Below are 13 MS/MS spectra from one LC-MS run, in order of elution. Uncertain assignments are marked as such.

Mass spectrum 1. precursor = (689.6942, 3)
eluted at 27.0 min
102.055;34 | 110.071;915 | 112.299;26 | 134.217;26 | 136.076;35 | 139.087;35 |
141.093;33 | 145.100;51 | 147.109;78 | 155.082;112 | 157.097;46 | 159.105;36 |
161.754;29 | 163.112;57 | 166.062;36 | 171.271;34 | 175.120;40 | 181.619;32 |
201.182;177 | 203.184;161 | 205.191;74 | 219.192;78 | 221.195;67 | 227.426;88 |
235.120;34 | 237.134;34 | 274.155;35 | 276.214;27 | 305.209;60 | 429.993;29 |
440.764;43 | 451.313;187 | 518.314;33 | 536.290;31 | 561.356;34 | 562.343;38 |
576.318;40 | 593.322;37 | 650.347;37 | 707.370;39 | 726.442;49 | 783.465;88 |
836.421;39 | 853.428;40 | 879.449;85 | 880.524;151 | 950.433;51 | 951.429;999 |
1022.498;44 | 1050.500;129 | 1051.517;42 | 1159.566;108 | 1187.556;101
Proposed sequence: [iTRAQ8plex]-SSGGGED[Carbamidomethyl]VHPGFQK[iTRAQ8plex] (prob. 0.35); alternatively [iTRAQ8plex]-SSGGGE[Carbamidomethyl]DVHPGFQK[iTRAQ8plex] (prob. 0.30)
The site of the modification is ambiguous.
Identified fragments for the leading candidate:
451.31  y1+ +K[iTRAQ8plex]
726.44  y3+ +FQ
783.47  y4+ +G
880.52  y5+ +P
440.76  y5++
536.29  b3+ +[iTRAQ8plex]-SSG
593.32  b4+ +G
650.35  b5+ +G
951.43  b7+ +ED[Carbamidomethyl]
1050.50  b8+ +V
1187.56  b9+ +H
562.34  y2-NH3+
1022.50  a8+
1159.57  a9+
155.08  internal PG
235.12  internal HP
237.13  internal VH
102.06  immonium E
110.07  immonium H

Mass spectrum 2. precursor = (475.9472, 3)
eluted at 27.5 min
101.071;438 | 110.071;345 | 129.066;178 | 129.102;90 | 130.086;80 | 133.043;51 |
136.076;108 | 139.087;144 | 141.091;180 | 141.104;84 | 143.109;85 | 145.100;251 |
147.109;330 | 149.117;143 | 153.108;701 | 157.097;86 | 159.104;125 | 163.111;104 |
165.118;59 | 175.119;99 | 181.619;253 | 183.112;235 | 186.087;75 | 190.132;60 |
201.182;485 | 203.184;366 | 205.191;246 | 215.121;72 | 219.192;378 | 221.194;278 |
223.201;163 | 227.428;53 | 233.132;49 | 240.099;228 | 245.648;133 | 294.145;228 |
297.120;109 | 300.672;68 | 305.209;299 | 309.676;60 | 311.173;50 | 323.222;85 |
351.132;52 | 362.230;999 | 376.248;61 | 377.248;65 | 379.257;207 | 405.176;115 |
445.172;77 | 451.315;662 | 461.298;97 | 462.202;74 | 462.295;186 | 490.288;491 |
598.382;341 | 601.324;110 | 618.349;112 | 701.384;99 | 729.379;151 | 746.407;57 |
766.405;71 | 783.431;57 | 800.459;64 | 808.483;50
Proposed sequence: [iTRAQ8plex]-GQQQ[Ammonia-loss]VFK[iTRAQ8plex] (prob. 0.70); alternatively [iTRAQ8plex]-GQQ[Ammonia-loss]QVFK[iTRAQ8plex] (prob. 0.05)
The site of the modification is ambiguous.
Identified fragments for the leading candidate:
451.32  y1+ +K[iTRAQ8plex]
598.38  y2+ +F
808.48  y4+ +Q[Ammonia-loss]V
362.23  b1+ +[iTRAQ8plex]-G
490.29  b2+ +Q
618.35  b3+ +Q
729.38  b4+ +Q[Ammonia-loss]
601.32  b3-NH3+
462.30  a2+
701.38  a4+
101.07  immonium Q
305.21  intact tag

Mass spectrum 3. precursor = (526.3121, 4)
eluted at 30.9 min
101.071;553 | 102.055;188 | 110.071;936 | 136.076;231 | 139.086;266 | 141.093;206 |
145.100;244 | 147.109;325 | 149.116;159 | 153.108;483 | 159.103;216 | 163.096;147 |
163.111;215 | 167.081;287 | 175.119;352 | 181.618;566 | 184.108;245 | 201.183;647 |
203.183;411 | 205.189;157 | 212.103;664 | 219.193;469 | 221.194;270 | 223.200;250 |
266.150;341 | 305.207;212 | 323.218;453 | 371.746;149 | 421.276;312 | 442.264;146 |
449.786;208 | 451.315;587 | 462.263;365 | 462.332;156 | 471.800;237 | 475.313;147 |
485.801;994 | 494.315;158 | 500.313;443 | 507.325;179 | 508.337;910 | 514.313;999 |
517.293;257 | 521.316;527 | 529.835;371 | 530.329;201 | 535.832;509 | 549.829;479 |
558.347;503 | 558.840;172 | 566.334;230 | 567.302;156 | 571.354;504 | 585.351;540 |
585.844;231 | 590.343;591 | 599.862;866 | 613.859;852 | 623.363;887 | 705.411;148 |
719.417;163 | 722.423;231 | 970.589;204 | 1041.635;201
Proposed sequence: [iTRAQ8plex]-ARPLVEAQPNVD[Carbamidomethyl]K[iTRAQ8plex] (prob. 0.75)
Identified fragments:
451.32  y1+ +K[iTRAQ8plex]
623.36  y2+ +D[Carbamidomethyl]
722.42  y3+ +V
371.75  b4++
421.28  b5++ +V
970.59  b6+ +E
485.80  b6++
1041.64  b7+ +A
521.32  b7++
585.35  b8++ +Q
705.41  y3-NH3+
101.07  immonium Q
102.06  immonium E

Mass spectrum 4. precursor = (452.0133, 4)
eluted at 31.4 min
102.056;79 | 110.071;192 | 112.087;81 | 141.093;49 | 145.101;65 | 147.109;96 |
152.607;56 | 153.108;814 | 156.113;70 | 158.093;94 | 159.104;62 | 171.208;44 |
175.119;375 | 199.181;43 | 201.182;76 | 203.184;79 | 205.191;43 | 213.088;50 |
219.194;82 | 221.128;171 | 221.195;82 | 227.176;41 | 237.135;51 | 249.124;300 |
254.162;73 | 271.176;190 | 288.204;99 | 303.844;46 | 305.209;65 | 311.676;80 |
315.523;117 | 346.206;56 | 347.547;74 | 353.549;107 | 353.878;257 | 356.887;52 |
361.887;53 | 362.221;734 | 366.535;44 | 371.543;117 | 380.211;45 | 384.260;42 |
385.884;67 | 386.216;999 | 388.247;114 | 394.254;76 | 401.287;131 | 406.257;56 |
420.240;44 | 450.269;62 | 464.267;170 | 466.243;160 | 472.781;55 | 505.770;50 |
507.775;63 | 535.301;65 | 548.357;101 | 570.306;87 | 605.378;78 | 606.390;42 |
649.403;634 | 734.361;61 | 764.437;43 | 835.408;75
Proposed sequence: [iTRAQ8plex]-TERPRPN[Deamidated]TFIIR (prob. 0.95)
Share of listed intensity explained: 42%
Identified fragments:
175.12  y1+ +R
288.20  y2+ +I
401.29  y3+ +I
548.36  y4+ +F
649.40  y5+ +T
764.44  y6+ +N[Deamidated]
406.26  b1+ +[iTRAQ8plex]-T
535.30  b2+ +E
346.21  b3++ +R
472.78  b5++ +PR
315.52  b5+++
386.22  b7+++ +PN[Deamidated]
158.09  y1-NH3+
271.18  y2-NH3+
384.26  y3-NH3+
464.27  b5-NH3++
570.31  b7-NH3++
466.24  internal PRPN[Deamidated]
102.06  immonium E
112.09  immonium R-NH3

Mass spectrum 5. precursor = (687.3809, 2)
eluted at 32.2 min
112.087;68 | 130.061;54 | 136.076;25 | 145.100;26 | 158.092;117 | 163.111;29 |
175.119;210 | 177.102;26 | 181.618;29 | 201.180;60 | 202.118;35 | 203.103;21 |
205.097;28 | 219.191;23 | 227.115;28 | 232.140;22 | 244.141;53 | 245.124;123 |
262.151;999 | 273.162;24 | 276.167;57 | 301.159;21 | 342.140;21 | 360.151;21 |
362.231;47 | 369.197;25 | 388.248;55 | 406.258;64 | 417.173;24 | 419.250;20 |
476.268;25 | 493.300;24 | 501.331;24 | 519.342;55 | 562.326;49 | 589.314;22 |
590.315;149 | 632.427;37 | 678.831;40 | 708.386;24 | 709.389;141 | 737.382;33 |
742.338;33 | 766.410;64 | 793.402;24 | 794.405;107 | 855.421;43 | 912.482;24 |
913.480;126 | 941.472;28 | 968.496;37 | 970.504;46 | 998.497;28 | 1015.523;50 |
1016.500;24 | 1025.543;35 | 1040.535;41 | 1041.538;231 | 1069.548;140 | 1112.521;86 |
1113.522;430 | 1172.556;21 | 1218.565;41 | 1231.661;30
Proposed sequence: [iTRAQ8plex]-TLLC[Propionamide]GAAHGR (prob. 0.35)
Identified fragments:
175.12  y1+ +R
232.14  y2+ +G
369.20  y3+ +H
742.34  y7+
855.42  y8+ +L
968.50  y9+ +L
406.26  b1+ +[iTRAQ8plex]-T
519.34  b2+ +L
632.43  b3+ +L
158.09  y1-NH3+
501.33  b2-H2O+
112.09  immonium R-NH3

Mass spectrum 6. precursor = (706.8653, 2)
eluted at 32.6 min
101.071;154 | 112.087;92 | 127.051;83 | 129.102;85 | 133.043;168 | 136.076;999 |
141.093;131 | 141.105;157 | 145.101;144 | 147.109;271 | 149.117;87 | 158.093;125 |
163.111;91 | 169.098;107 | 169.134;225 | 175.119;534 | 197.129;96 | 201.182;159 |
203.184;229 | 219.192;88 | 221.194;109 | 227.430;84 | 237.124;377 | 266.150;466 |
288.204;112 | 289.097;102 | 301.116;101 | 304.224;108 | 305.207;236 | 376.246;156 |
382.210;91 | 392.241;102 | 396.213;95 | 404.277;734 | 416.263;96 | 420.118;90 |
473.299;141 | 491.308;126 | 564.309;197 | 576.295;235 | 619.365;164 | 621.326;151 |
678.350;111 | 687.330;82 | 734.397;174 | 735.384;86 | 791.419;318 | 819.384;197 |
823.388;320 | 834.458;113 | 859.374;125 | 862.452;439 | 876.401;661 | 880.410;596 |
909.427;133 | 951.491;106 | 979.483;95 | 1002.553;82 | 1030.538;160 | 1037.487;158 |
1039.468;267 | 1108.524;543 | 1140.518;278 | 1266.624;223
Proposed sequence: [iTRAQ8plex]-AQC[Propionamide]IQSMTR (prob. 0.40)
Identified fragments:
175.12  y1+ +R
735.38  y6+
909.43  y7+ +C[Propionamide]
1037.49  y8+ +Q
376.25  b1+ +[iTRAQ8plex]-A
678.35  b3+ +QC[Propionamide]
158.09  y1-NH3+
101.07  immonium Q
112.09  immonium R-NH3

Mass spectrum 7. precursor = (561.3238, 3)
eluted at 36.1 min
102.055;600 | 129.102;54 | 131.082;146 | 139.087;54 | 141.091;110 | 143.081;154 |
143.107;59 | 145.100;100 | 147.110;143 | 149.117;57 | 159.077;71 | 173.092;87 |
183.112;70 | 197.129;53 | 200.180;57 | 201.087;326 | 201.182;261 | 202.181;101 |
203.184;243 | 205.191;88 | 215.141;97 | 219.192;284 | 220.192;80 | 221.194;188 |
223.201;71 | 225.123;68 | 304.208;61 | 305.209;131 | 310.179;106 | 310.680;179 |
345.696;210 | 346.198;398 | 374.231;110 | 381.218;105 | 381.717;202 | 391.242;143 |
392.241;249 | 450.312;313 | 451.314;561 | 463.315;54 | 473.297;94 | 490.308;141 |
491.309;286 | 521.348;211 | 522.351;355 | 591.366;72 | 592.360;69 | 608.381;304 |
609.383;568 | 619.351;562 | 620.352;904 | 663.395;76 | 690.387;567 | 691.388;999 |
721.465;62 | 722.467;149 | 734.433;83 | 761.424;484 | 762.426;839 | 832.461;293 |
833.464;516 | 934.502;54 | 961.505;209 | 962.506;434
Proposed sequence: [iTRAQ8plex]-VSEAHSELAK[iTRAQ8plex] via the M+3 peak (prob. 0.80); alternatively [iTRAQ8plex]-SVEAHSELAK[iTRAQ8plex] via the M+3 peak (prob. 0.15)
Two adjacent residues could be the other way round.
Identified fragments for the leading candidate:
451.31  y1+ +K[iTRAQ8plex]
522.35  y2+ +A
491.31  b2+ +[iTRAQ8plex]-VS
620.35  b3+ +E
691.39  b4+ +A
374.23  y4-NH3++
473.30  b2-H2O+
463.32  a2+
592.36  a3+
663.40  a4+
102.06  immonium E
305.21  intact tag

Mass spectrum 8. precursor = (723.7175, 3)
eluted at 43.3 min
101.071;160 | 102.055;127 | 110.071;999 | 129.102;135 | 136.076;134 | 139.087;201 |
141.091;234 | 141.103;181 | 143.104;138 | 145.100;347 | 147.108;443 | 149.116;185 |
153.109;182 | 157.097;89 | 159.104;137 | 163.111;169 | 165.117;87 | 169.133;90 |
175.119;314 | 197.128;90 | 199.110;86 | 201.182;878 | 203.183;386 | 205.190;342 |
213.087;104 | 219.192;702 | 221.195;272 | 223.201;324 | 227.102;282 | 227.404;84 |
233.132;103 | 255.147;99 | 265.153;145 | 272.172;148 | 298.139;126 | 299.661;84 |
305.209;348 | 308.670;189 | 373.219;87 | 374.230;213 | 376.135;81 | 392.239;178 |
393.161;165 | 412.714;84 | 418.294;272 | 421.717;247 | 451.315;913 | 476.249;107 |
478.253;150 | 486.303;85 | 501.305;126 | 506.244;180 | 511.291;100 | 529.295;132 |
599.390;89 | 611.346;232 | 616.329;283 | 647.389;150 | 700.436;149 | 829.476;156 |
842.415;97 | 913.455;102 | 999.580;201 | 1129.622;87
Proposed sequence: [iTRAQ8plex]-SHSPEAQEGLETLLTPR (prob. 0.99)
Share of listed intensity explained: 35% | Protein match: Serpin family A member 10 (SERPINA10, A0A8C2R108) | Specificity: one end was not made by the enzyme
Identified fragments:
175.12  y1+ +R
272.17  y2+ +P
373.22  y3+ +T
486.30  y4+ +L
599.39  y5+ +L
700.44  y6+ +T
829.48  y7+ +E
999.58  y9+ +GL
392.24  b1+ +[iTRAQ8plex]-S
529.30  b2+ +H
265.15  b2++
616.33  b3+ +S
308.67  b3++
842.42  b5+ +PE
421.72  b5++
913.46  b6+ +A
255.15  y2-NH3+
511.29  b2-H2O+
299.66  b3-H2O++
412.71  b5-H2O++
501.31  a2+
298.14  internal PEA
101.07  immonium Q
102.06  immonium E
110.07  immonium H
305.21  intact tag

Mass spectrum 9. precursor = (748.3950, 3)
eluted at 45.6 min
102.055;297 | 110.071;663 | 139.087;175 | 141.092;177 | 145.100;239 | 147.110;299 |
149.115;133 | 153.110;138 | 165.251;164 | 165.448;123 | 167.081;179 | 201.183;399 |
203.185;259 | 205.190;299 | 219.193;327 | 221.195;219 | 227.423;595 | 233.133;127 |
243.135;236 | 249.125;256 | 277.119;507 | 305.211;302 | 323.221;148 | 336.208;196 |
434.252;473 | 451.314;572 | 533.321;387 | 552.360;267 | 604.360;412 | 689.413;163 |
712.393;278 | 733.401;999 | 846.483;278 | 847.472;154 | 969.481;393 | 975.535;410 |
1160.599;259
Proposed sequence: [iTRAQ8plex]-EVAELEANLPC[Carbamidomethyl]TC[Carbamidomethyl]K[iTRAQ8plex] via the M+1 peak (prob. 0.98)
Share of listed intensity explained: 44%
Identified fragments:
451.31  y1+ +K[iTRAQ8plex]
712.39  y3+ +TC[Carbamidomethyl]
969.48  y5+ +PC[Carbamidomethyl]
434.25  b1+ +[iTRAQ8plex]-E
533.32  b2+ +V
604.36  b3+ +A
733.40  b4+ +E
846.48  b5+ +L
975.54  b6+ +E
1160.60  b8+ +AN
102.06  immonium E
305.21  intact tag

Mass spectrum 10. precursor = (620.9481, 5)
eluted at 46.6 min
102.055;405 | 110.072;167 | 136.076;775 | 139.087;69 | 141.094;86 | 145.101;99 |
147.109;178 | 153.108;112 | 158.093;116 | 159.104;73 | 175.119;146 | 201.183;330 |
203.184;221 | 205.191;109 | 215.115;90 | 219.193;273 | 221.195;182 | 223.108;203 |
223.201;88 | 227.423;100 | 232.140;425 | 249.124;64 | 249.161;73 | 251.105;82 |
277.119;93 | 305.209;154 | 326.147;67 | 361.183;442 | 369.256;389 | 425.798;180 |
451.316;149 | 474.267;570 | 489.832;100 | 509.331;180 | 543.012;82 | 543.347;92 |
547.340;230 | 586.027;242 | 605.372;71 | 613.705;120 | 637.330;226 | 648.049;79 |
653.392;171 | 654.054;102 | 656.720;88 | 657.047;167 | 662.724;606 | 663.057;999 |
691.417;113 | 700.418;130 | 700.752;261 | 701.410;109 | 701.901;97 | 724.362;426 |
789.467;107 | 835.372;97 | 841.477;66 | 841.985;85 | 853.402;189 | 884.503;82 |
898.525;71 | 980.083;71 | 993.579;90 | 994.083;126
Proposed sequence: [iTRAQ8plex]-K[iTRAQ8plex]LQDK[iTRAQ8plex]TETELFESYIEGR via the M+2 peak (prob. 0.99)
Share of listed intensity explained: 63% | Protein match: Prothrombin (F2, A0A452FX21)
Identified fragments:
175.12  y1+ +R
232.14  y2+ +G
361.18  y3+ +E
474.27  y4+ +I
637.33  y5+ +Y
724.36  y6+ +S
853.40  y7+ +E
369.26  b1++ +[iTRAQ8plex]-K[iTRAQ8plex]
425.80  b2++ +L
489.83  b3++ +Q
547.34  b4++ +D
509.33  b5+++ +K[iTRAQ8plex]
543.01  b6+++ +T
586.03  b7+++ +E
993.58  b9++ +TE
662.72  b9+++
700.42  b10+++ +L
158.09  y1-NH3+
215.12  y2-NH3+
249.12  internal FE-CO
277.12  internal FE
102.06  immonium E
136.08  immonium Y
543.35  b6+++ isotope
663.06  b9+++ isotope
700.75  b10+++ isotope
994.08  b9++ isotope

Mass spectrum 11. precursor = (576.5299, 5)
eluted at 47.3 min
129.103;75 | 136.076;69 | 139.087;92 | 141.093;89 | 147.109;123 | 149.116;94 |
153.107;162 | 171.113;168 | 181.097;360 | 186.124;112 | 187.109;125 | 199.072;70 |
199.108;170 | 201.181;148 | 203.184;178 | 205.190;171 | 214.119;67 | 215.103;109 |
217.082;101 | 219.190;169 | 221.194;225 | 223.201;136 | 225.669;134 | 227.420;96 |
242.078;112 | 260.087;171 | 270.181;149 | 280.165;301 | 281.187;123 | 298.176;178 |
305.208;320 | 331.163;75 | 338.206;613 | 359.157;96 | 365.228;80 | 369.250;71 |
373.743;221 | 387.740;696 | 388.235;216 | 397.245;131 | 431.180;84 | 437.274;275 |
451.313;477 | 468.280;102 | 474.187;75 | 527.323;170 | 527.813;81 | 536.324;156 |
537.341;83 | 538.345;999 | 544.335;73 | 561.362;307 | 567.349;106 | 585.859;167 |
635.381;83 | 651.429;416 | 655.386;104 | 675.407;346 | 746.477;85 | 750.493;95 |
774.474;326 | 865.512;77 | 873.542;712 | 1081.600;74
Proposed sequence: [iTRAQ8plex]-KQNVVPTVVAVGSDVDTDVLSK[iTRAQ8plex] (prob. 0.70); alternatively K[iTRAQ8plex]QNVVPTVVAVGSDVDTDVLSK[iTRAQ8plex] (prob. 0.30)
The site of the modification is ambiguous.
Protein match: Collagen alpha-2(VI) chain (COL6A2, A0A8C2NYL9)
Identified fragments for the leading candidate:
451.31  y1+ +K[iTRAQ8plex]
538.35  y2+ +S
651.43  y3+ +L
750.49  y4+ +V
1081.60  y7+ +DTD
561.36  b2+ +[iTRAQ8plex]-KQ
281.19  b2++
675.41  b3+ +N
338.21  b3++
774.47  b4+ +V
387.74  b4++
873.54  b5+ +V
437.27  b5++
536.32  b7++ +PT
585.86  b8++ +V
544.34  b2-NH3+
527.32  b7-H2O++
527.81  b7-NH3++
746.48  a4+
171.11  internal VA
181.10  internal PT-H2O
186.12  internal NV-CO
187.11  internal DV-CO
199.07  internal DT-H2O
199.11  internal PT
214.12  internal NV
215.10  internal DV
217.08  internal DT
242.08  internal GSD-H2O
260.09  internal GSD
270.18  internal VVA
280.17  internal VPT-H2O
298.18  internal VPT
359.16  internal VGSD
369.25  internal VVAV
397.25  internal VVPT
468.28  internal PTVVA
567.35  internal PTVVAV

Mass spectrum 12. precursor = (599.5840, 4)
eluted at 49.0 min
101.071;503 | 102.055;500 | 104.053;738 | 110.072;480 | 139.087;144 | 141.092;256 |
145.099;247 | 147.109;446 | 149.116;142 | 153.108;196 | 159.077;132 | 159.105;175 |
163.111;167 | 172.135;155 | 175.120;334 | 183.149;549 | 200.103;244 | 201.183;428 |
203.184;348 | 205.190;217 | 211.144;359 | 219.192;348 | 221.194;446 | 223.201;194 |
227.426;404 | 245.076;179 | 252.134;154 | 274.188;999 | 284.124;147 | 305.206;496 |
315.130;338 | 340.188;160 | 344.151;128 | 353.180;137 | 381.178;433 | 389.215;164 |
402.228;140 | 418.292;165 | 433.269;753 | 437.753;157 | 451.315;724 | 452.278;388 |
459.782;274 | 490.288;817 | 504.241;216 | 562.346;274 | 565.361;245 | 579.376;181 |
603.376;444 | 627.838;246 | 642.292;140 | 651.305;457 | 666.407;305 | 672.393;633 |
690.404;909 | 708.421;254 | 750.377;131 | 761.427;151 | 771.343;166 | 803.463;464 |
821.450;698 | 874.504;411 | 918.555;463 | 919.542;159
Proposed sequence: [iTRAQ8plex]-QGLSMVEDAQLPLEQK[iTRAQ8plex] via the M+1 peak (prob. 0.98)
Share of listed intensity explained: 40%
Identified fragments:
451.32  y1+ +K[iTRAQ8plex]
579.38  y2+ +Q
708.42  y3+ +E
918.56  y5+ +PL
459.78  y5++
433.27  b1+ +[iTRAQ8plex]-Q
490.29  b2+ +G
603.38  b3+ +L
690.40  b4+ +S
821.45  b5+ +M
562.35  y2-NH3+
672.39  b4-H2O+
315.13  internal DAQ
340.19  internal PLE
101.07  immonium Q
102.06  immonium E
104.05  immonium M

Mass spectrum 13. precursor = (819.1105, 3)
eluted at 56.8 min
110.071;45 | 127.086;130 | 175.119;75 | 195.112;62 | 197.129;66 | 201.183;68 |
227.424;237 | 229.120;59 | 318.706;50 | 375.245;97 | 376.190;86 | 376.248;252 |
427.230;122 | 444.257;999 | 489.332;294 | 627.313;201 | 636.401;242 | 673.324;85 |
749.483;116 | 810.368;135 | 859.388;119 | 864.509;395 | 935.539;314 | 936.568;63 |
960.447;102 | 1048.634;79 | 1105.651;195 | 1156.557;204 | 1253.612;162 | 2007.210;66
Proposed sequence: [iTRAQ8plex]-ALFLDALGPPPVTGEGGDP[Oxidation]GVR (prob. 0.70)
Identified fragments:
175.12  y1+ +R
444.26  y4+ +P[Oxidation]GV
673.32  y7+ +GGD
859.39  y9+ +GE
960.45  y10+ +T
1156.56  y12+ +PV
1253.61  y13+ +P
627.31  y13++
376.25  b1+ +[iTRAQ8plex]-A
489.33  b2+ +L
636.40  b3+ +F
749.48  b4+ +L
864.51  b5+ +D
935.54  b6+ +A
1048.63  b7+ +L
1105.65  b8+ +G
427.23  y4-NH3+
195.11  internal PP
197.13  internal PV
229.12  internal LD

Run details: The sample was obtained from Capra hircus. Digest: trypsin. What were the spectra measured on? Q Exactive HF.